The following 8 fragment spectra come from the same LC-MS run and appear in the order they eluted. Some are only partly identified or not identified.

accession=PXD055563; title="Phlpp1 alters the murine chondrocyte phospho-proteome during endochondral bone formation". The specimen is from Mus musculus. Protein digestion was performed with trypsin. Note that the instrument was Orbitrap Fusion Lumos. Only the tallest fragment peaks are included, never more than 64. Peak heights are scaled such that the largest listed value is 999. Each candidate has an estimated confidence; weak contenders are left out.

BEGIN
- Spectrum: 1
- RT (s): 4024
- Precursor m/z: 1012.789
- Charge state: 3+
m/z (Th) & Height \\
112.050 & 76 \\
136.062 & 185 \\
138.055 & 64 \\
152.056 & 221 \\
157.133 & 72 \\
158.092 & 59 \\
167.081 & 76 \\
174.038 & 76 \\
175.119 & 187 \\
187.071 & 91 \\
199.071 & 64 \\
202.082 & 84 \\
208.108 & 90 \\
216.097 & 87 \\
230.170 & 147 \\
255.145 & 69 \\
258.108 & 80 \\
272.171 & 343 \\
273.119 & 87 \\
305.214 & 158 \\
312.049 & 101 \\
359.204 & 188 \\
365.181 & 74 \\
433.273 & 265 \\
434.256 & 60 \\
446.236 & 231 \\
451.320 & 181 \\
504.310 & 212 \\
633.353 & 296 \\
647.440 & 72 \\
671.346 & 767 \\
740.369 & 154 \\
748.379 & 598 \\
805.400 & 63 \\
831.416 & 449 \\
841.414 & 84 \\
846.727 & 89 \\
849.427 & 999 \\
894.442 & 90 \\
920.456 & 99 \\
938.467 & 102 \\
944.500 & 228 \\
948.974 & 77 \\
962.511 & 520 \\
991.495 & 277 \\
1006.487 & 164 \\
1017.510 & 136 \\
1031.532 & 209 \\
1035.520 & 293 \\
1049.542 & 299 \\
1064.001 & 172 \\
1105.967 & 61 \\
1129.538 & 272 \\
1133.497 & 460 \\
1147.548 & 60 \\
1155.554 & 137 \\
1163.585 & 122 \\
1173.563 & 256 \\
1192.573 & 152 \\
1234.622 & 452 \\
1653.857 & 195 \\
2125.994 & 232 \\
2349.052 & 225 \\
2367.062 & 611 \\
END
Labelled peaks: y1 +R = 175.119 | y2 +P = 272.171 | y3 +S = 359.204 | y4 +S = 446.236 | y6 +PQ = 671.346 | y10 = 1133.497 | b1 +(+304.21)-Q = 433.273 | b2 +A = 504.310 | b3 +E = 633.353 | b4 +D = 748.379 | b5 +T = 849.427 | b6 +I = 962.511 | b7 +S = 1049.542 | b8 +N = 1163.585 | b9 +A = 1234.622 | y1-NH3 = 158.092 | y2-NH3 = 255.145 | y7-H3PO4 = 740.369 | y8-H3PO4 = 841.414 | y9-H3PO4 = 938.467 | y10-H3PO4 = 1035.520 | b5-H2O = 831.416 | b6-H2O = 944.500 | b7-H2O = 1031.532 | SN internal = 202.082 | SQ internal = 216.097 | SNA internal = 273.119 | whole tag = 305.214
Best hit: (+304.21)-QAEDTISNASSQLSS(+79.97)PPTS(+79.97)PQSSPR
Posterior probability: 80%
Lower-ranked matches: (+304.21)-QAEDTISNASSQLS(+79.97)SPPTS(+79.97)PQSSPR [10%]; (+304.21)-QAEDTISNASS(+79.97)QLSSPPTS(+79.97)PQSSPR [5%]
The doubt is over which residue is modified.
Protein: Rap guanine nucleotide exchange factor 2 (Rapgef2, Q8CHG7) | Residues: 1101-1125 | Observed mass: 3035.345 Da

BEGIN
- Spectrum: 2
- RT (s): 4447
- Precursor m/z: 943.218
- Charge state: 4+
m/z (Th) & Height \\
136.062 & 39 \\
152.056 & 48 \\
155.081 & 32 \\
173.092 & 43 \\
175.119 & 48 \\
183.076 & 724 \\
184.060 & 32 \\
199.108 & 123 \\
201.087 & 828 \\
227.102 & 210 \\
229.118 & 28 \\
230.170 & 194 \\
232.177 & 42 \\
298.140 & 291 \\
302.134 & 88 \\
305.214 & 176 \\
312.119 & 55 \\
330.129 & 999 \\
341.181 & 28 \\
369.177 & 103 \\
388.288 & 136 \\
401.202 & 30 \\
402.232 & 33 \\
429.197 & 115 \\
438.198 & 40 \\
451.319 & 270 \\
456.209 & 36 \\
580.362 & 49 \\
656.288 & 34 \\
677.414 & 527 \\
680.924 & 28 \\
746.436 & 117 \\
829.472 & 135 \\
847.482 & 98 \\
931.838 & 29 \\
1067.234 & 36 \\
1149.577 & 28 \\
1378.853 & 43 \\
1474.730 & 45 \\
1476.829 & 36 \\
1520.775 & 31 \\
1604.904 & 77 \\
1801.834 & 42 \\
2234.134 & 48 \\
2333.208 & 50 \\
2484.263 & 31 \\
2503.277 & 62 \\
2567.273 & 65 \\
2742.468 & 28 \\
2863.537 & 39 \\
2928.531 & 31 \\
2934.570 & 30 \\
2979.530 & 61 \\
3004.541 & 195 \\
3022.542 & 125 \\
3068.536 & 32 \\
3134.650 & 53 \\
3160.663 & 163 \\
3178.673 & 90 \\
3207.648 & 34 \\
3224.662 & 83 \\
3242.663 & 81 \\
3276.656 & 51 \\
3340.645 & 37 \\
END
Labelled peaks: y1 +K(+304.21) = 451.319 | y2 +E = 580.362 | y3 +P = 677.414 | y7 = 1476.829 | b2 +(+42.01)-SA = 201.087 | b3 +E = 330.129 | b4 +V = 429.197 | y4-H3PO4 = 746.436 | y5-H3PO4 = 847.482 | y7-H3PO4 = 1378.853 | b2-H2O = 183.076 | b3-H2O = 312.119 | a2 = 173.092 | a3 = 302.134 | a4 = 401.202 | PE-CO internal = 199.108 | PE internal = 227.102 | EV internal = 229.118 | PEA internal = 298.140 | PEAA internal = 369.177 | PEAAS internal = 456.209 | whole tag = 305.214
Best hit: (+42.01)-SAEVPEAASAEEQK(+304.21)EM(+15.99)EDK(+304.21)VTS(+79.97)PEK(+304.21)
Posterior probability: 85%
Lower-ranked matches: nothing close
Calculated monoisotopic mass: 3768.8474 Da | Intensity explained: 66% | Protein: cAMP-regulated phosphoprotein 19 (Arpp19, P56212) | Residues: 2-26 | Observed mass: 3768.843 Da

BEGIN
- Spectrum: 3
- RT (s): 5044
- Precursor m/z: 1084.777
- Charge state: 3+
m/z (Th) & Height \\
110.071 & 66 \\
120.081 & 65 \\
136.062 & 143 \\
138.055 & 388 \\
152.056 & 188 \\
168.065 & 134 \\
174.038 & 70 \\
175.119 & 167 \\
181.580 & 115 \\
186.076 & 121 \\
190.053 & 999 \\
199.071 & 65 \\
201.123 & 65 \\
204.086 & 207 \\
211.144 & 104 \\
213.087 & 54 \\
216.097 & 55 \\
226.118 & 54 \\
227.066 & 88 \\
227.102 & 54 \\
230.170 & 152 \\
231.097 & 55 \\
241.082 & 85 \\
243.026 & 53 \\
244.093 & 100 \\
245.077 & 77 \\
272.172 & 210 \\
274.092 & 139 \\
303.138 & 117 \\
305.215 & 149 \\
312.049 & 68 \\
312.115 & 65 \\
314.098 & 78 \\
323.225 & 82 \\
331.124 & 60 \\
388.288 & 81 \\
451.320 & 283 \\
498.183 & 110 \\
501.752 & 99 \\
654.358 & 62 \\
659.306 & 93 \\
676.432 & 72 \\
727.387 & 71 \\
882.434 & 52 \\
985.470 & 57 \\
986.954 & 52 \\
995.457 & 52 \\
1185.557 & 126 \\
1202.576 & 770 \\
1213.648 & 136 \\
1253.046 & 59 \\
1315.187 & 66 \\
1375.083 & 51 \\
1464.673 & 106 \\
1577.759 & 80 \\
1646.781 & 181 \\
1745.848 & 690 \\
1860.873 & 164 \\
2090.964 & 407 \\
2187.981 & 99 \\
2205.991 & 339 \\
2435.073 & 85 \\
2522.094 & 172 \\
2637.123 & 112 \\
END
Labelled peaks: y1 +R = 175.119 | y2 +P = 272.172 | y8++ = 501.752 | y10 +AE = 1202.576 | y11++ +D = 659.306 | y12 +F = 1464.673 | y13 +L = 1577.759 | b1 +(+42.01)-M(+15.99) = 190.053 | b2 +L = 303.138 | y6-NH3 = 727.387 | y8-NH3 = 985.470 | y10-NH3 = 1185.557 | y14-H3PO4 = 1646.781 | y15-H3PO4 = 1745.848 | y16-H3PO4 = 1860.873 | y17-H3PO4++ = 995.457 | y18-H3PO4 = 2090.964 | y19-H3PO4 = 2205.991 | y21-H3PO4 = 2435.073 | y22-H3PO4 = 2522.094 | y23-H3PO4 = 2637.123 | LS internal = 201.123 | TE-H2O internal = 213.087 | SQ internal = 216.097 | ED-H2O internal = 227.066 | TE internal = 231.097 | QD internal = 244.093 | ED internal = 245.077 | SQD internal = 331.124 | imm(F) = 120.081
Best hit: (+42.01)-M(+15.99)LSQDSNDDTEDVS(+79.97)LFDAEEETTNRPR
Posterior probability: 75%
Lower-ranked matches: (+42.01)-M(+15.99)LS(+79.97)QDSNDDTEDVSLFDAEEETTNRPR [10%]; (+42.01)-M(+15.99)LSQDS(+79.97)NDDTEDVSLFDAEEETTNRPR [5%]; (+42.01)-M(+15.99)LSQDSNDDT(+79.97)EDVSLFDAEEETTNRPR [5%]
The doubt is over which residue is modified.
Protein: Golgi apparatus membrane protein TVP23 homolog B (Tvp23b, Q9D8T4) | Residues: 1-27 | Observed mass: 3251.309 Da

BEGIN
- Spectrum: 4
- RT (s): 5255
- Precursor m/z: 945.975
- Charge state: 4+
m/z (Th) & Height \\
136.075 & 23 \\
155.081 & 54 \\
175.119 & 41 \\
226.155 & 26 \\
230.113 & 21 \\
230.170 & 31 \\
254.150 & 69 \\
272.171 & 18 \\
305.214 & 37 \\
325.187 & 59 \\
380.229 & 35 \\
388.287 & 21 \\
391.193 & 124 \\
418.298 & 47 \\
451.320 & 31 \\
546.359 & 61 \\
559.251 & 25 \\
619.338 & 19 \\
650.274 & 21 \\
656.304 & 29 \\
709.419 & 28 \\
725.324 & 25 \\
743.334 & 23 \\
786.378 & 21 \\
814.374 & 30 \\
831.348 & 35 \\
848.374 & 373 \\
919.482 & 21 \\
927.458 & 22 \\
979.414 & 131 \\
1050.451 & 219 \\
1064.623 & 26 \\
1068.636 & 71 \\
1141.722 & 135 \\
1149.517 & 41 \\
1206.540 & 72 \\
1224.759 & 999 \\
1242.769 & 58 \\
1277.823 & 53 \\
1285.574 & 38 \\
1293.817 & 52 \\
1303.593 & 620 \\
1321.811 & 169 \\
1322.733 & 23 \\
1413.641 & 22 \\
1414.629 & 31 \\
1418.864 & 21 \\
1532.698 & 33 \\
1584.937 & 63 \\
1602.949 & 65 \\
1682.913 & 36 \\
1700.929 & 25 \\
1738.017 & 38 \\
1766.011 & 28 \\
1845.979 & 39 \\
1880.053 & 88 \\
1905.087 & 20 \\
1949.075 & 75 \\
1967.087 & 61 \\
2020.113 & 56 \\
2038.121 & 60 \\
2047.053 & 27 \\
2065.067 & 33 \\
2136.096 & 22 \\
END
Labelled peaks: y1 +R = 175.119 | y3 +SE = 391.193 | y6 +SGD = 650.274 | y8 +PT = 848.374 | y9 +M = 979.414 | y10 +A = 1050.451 | y11 +V = 1149.517 | y12 +G = 1206.540 | y13 +P = 1303.593 | y15 +TQ = 1532.698 | b1 +(+304.21)-L = 418.298 | b2 +Q = 546.359 | b3 +Y = 709.419 | b4 +K(+304.21) = 1141.722 | b5 +T(+79.97) = 1322.733 | b9 = 1700.929 | b12 +YNS = 2065.067 | b13 +A = 2136.096 | y8-NH3 = 831.348 | y13-H2O = 1285.574 | y14-H2O = 1413.641 | y14-NH3 = 1414.629 | b5-H3PO4 = 1224.759 | b6-H3PO4 = 1321.811 | b7-H3PO4 = 1418.864 | b9-H3PO4 = 1602.949 | b9-H2O = 1682.913 | b10-H3PO4 = 1766.011 | b10-H2O = 1845.979 | b11-H3PO4 = 1880.053 | b12-H3PO4 = 1967.087 | b12-H2O = 2047.053 | b13-H3PO4 = 2038.121 | PG internal = 155.081 | TQ internal = 230.113 | PGV internal = 254.150 | PGVA internal = 325.187 | PPSYN internal = 559.251 | PPPSYN internal = 656.304 | imm(Y) = 136.075 | whole tag = 305.214
Best hit: (+304.21)-LQYK(+304.21)T(+79.97)PPPSYNSALTQPGVAMPTSGDSER
Posterior probability: 90%
Lower-ranked matches: (+304.21)-LQYK(+304.21)TPPPS(+79.97)YNSALTQPGVAMPTSGDSER [10%]
The doubt is over which residue is modified.
Calculated monoisotopic mass: 3779.8727 Da | Intensity explained: 83% | Protein: UV radiation resistance-associated protein (Uvrag, Q8K245) | Residues: 513-541 | Observed mass: 3779.871 Da

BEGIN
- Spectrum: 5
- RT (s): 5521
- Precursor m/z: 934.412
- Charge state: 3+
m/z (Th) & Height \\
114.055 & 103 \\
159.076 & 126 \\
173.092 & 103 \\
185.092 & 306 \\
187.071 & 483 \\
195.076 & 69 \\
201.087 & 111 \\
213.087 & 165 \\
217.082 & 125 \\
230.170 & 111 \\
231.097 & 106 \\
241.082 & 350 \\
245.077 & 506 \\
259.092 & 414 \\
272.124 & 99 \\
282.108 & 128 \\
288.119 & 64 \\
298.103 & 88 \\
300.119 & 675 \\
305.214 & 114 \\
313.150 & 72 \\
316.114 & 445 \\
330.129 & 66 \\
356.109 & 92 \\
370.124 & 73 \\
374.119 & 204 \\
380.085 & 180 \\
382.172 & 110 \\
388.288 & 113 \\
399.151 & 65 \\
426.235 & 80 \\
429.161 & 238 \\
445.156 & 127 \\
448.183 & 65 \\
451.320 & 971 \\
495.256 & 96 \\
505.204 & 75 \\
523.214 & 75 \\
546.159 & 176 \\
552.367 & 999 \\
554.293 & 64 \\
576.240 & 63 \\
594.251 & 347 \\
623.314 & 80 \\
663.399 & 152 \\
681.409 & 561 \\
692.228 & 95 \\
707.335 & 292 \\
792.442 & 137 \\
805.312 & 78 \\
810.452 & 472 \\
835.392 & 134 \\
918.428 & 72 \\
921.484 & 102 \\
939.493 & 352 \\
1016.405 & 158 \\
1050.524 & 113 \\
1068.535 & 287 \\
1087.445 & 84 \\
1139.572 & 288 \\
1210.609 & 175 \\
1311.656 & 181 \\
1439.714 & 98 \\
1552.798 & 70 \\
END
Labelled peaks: y1 +K(+304.21) = 451.320 | y2 +T = 552.367 | y3 +E = 681.409 | y4 +E = 810.452 | y5 +E = 939.493 | y6 +E = 1068.535 | y7 +A = 1139.572 | y8 +A = 1210.609 | y9 +T = 1311.656 | y10 +Q = 1439.714 | y11 +L = 1552.798 | b1 +(+42.01)-A = 114.055 | b2 +A = 185.092 | b3 +D = 300.119 | b4 +E = 429.161 | y3-H2O = 663.399 | y4-H2O = 792.442 | y5-H2O = 921.484 | y6-H2O = 1050.524 | b3-H2O = 282.108 | a3 = 272.124 | AD-CO internal = 159.076 | TA internal = 173.092 | AD internal = 187.071 | AE internal = 201.087 | PD internal = 213.087 | DE-CO internal = 217.082 | ET internal = 231.097 | EE-H2O internal = 241.082 | DE internal = 245.077 | EE internal = 259.092 | ADE-H2O internal = 298.103 | PSGA internal = 313.150 | ADE internal = 316.114 | AEE internal = 330.129 | DEE-H2O internal = 356.109 | DEE internal = 374.119 | PDS(+79.97) internal = 380.085 | PSGAL internal = 426.235 | ADEE internal = 445.156 | PSGALQ internal = 554.293 | whole tag = 305.214
Best hit: (+42.01)-AADEEPDS(+79.97)PSGALQTAAEEEETK(+304.21)
Posterior probability: 85%
Lower-ranked matches: (+42.01)-AADEEPDSPS(+79.97)GALQTAAEEEETK(+304.21) [10%]
The doubt is over which residue is modified.
Calculated monoisotopic mass: 2800.2136 Da | Intensity explained: 81% | Protein: Probable ATP-dependent RNA helicase DDX47 (Ddx47, Q9CWX9) | Residues: 2-24 | Observed mass: 2800.214 Da

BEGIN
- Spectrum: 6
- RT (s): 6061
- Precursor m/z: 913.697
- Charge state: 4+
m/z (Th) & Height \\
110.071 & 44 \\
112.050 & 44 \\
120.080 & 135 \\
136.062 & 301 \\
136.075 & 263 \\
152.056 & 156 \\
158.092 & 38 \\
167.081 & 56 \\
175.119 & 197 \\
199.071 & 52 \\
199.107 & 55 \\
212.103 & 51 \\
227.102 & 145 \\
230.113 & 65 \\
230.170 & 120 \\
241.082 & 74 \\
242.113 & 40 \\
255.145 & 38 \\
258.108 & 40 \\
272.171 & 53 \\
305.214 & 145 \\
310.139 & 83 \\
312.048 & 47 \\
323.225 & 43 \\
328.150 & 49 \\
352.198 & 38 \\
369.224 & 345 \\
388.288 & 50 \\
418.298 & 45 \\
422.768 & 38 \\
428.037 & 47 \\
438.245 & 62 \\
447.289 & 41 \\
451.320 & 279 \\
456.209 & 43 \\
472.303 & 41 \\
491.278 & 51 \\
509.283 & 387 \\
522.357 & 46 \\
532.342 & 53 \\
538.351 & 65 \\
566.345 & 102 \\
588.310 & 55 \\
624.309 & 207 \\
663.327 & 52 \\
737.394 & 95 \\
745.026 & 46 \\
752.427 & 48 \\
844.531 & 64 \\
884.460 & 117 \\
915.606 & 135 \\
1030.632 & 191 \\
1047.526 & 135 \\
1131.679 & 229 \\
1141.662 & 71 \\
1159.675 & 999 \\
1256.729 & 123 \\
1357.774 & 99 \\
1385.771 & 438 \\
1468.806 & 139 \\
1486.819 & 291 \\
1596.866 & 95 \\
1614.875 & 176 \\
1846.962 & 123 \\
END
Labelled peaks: y1 +R = 175.119 | y2 +P = 272.171 | y3 +P = 369.224 | b5 = 844.531 | b5++ = 422.768 | b6++ +V = 472.303 | b7 +S = 1030.632 | b8 +E = 1159.675 | b9 +P = 1256.729 | b10 +E = 1385.771 | b11 +T = 1486.819 | b12 +Q = 1614.875 | y1-NH3 = 158.092 | y2-NH3 = 255.145 | y3-NH3 = 352.198 | y4-H3PO4 = 438.245 | y5-H3PO4 = 509.283 | y6-H3PO4 = 624.309 | y7-H3PO4 = 737.394 | y8-H3PO4 = 884.460 | y9-H3PO4 = 1047.526 | b8-H2O = 1141.662 | b11-H2O = 1468.806 | b12-H2O = 1596.866 | b14-H2O = 1846.962 | a8 = 1131.679 | a10 = 1357.774 | EP-CO internal = 199.107 | TQ-H2O internal = 212.103 | EP internal = 227.102 | TQ internal = 230.113 | PET-H2O internal = 310.139 | PET internal = 328.150 | PETQ internal = 456.209 | imm(F) = 120.080 | imm(Y) = 136.075 | whole tag = 305.214
Best hit: (+304.21)-RVVANVSEPETQYSVLNSNDYFIDAS(+79.97)PPR
Posterior probability: 99%
Lower-ranked matches: nothing close
Calculated monoisotopic mass: 3650.7579 Da | Intensity explained: 73% | Protein: Lysine-rich nucleolar protein 1 (Knop1, Q9Z2Q2) | Residues: 26-54 | Observed mass: 3650.759 Da

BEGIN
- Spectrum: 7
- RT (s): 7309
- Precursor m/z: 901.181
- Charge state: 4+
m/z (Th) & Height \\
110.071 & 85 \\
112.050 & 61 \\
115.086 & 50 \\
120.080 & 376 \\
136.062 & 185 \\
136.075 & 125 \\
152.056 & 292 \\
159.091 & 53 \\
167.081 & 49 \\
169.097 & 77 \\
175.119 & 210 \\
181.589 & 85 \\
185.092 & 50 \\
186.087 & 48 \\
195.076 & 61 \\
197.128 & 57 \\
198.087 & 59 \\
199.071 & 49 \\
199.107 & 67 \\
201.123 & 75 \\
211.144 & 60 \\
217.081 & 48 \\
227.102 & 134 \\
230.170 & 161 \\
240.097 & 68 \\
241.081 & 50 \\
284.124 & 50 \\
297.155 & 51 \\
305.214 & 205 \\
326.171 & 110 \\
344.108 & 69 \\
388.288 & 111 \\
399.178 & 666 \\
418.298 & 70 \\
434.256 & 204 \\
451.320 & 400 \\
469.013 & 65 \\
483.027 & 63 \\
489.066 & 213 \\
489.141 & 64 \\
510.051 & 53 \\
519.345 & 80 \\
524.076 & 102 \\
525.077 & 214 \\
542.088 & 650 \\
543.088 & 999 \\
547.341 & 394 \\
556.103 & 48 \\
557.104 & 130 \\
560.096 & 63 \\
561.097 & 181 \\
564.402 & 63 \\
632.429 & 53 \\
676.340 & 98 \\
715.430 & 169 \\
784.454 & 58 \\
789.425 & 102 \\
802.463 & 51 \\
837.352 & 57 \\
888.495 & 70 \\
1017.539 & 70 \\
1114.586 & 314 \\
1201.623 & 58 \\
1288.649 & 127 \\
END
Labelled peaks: y1 +R = 175.119 | y5 = 676.340 | y6 +L = 789.425 | y7 +V = 888.495 | y8 +E = 1017.539 | y9 +P = 1114.586 | y10 +S = 1201.623 | y11 +S = 1288.649 | b1 +(+304.21)-E = 434.256 | b2 +L = 547.341 | b4 +PA = 715.430 | b5 +S = 802.463 | b5-H2O = 784.454 | a2 = 519.345 | GGA internal = 186.087 | PAD internal = 284.124 | PEV internal = 326.171 | imm(F) = 120.080 | imm(W) = 159.091 | whole tag = 305.214
Best hit: (+304.21)-ELPASEGGAGQS(+79.97)PADSGASLFSSPEVLSVWER
Posterior probability: 55%
Lower-ranked matches: (+304.21)-ELPAS(+79.97)EGGAGQSPADSGASLFSSPEVLSVWER [10%]; (+304.21)-ELPASEGGAGQSPADSGAS(+79.97)LFSSPEVLSVWER [10%]; (+304.21)-ELPASEGGAGQSPADS(+79.97)GASLFSSPEVLSVWER [10%]
The doubt is over which residue is modified.
Protein: Rab11 family-interacting protein 5 (Rab11fip5, Q6ZQ33) | Residues: 781-812 | Observed mass: 3600.695 Da

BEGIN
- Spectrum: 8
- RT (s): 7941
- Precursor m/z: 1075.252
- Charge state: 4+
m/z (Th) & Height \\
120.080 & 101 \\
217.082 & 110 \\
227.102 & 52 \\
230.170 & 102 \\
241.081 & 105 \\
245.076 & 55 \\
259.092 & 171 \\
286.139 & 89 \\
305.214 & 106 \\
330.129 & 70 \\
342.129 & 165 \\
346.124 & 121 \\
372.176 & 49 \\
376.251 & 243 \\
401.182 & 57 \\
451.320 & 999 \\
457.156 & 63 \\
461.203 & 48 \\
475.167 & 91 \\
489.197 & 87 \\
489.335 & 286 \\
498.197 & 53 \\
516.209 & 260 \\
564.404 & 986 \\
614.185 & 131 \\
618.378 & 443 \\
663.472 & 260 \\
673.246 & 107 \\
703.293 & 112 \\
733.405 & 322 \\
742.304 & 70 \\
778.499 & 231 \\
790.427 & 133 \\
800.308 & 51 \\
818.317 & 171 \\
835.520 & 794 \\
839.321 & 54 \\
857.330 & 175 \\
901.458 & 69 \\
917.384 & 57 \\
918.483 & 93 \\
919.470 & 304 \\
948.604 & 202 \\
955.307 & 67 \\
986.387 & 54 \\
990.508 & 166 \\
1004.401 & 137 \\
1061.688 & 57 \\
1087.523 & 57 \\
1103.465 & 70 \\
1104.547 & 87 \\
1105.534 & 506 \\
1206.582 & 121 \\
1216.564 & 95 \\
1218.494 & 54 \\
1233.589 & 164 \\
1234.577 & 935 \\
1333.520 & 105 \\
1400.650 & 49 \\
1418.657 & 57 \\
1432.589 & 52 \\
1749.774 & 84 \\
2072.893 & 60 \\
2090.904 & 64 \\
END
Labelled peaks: y1 +K(+304.21) = 451.320 | y2 +L = 564.404 | y3 +V = 663.472 | y4 +D = 778.499 | y5 +G = 835.520 | y6 +L = 948.604 | y7 +L = 1061.688 | b1 +(+304.21)-A = 376.251 | b2 +L = 489.335 | b3 +E = 618.378 | b6 +NGE = 918.483 | b8 +AD = 1104.547 | b9 +E = 1233.589 | b6-NH3 = 901.458 | b8-NH3 = 1087.523 | b9-NH3 = 1216.564 | b11-NH3 = 1400.650 | b14-NH3 = 1749.774 | b17-NH3 = 2090.904 | DE-CO internal = 217.082 | EP internal = 227.102 | EE-H2O internal = 241.081 | DE internal = 245.076 | EE internal = 259.092 | LGD internal = 286.139 | VDD internal = 330.129 | DEP internal = 342.129 | EEL internal = 372.176 | DPED internal = 457.156 | EPSF internal = 461.203 | PEDF internal = 489.197 | PEDFVD internal = 703.293 | imm(F) = 120.080 | whole tag = 305.214
Best hit: (+304.21)-ALENGEADEPSFSDPEDFVDDVS(+79.97)EEELLGDVLK(+304.21)
Posterior probability: 35%
Lower-ranked matches: (+304.21)-ALENGEADEPSFS(+79.97)DPEDFVDDVSEEELLGDVLK(+304.21) [30%]; (+304.21)-ALENGEADEPS(+79.97)FSDPEDFVDDVSEEELLGDVLK(+304.21) [25%]
The doubt is over which residue is modified.
Protein: Eukaryotic translation initiation factor 3 subunit B (Eif3b, Q8JZQ9) | Residues: 131-163 | Observed mass: 4296.979 Da